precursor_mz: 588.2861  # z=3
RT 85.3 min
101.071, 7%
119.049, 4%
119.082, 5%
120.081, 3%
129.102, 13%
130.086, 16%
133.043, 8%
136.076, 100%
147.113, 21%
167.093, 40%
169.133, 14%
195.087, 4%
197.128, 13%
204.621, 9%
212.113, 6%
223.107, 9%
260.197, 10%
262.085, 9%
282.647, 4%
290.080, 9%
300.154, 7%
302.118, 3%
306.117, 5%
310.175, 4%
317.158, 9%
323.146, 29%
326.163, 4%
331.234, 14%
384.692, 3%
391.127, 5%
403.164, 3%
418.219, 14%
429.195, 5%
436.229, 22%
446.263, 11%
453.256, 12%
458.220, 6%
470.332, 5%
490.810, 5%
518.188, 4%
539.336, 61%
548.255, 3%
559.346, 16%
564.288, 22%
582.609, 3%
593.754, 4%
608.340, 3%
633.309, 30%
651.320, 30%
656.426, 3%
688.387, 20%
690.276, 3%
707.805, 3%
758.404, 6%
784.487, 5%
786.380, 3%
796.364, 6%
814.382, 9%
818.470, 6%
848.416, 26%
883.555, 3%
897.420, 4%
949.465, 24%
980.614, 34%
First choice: H[+57.0215]QIQSYTC[+57.0215]EIDALK
Match probability: 0.55
Close rivals: [+57.0215]-HQIQSYTC[+57.0215]EIDALK (prob. 0.35)
Too few site-determining ions to place the modification firmly.
Source protein: Desmin (Des, P31001)
Organism: Mus musculus
Ions assigned (best match):
Y immonium	136.08
a1	167.09
b5	651.32
b5-H2O	633.31
b2	323.15
y7	848.42
y8	949.47
b4	564.29
b3	436.23
y1	147.11
y6	688.39
y5	559.35
y1-NH3	130.09
y3	331.23
b3-H2O	418.22
y1-H2O	129.10
y4	446.26
y2	260.20
internal-C[+57.0215]E	290.08
b6	814.38
internal-TC[+57.0215]	262.09
b5-H2O++	317.16
C(cam) immonium	133.04
Q immonium	101.07
internal-IDA	300.15
b7++	458.22
internal-TC[+57.0215]E	391.13
internal-EIDA	429.20
b2-NH3	306.12
b5++	326.16
b4++	282.65
internal-C[+57.0215]EID	518.19
b7-H2O	897.42
b9-H2O++	593.75
b11-H2O++	707.81
internal-C[+57.0215]EI	403.16
y9-NH3++	548.26
parent-NH3+++	582.61

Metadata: Species sampled: Mus musculus. Recorded for this sample: genotype: wild type; material: bladder; extract: integral membrane fraction (carbonate-extracted); time: adult. The protein sample was treated with trypsin for digestion.